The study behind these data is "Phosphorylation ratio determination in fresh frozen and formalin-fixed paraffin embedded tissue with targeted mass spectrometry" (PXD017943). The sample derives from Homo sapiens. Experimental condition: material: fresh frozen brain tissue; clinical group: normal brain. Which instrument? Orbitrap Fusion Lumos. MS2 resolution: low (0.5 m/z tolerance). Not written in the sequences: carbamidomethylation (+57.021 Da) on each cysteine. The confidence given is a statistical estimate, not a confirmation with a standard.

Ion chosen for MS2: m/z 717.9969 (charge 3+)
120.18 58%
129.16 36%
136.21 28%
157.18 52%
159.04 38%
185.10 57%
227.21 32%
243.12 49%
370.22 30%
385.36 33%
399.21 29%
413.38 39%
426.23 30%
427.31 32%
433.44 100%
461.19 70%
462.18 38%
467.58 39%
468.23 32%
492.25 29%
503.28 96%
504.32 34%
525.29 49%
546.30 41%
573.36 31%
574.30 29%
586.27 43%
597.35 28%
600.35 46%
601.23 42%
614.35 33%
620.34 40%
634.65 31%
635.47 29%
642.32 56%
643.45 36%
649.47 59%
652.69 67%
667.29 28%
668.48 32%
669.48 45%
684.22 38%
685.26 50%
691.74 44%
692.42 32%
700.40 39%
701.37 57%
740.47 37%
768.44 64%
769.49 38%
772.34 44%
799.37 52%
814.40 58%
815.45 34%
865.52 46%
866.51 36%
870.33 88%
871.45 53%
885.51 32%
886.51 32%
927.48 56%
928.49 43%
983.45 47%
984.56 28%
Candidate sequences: unassigned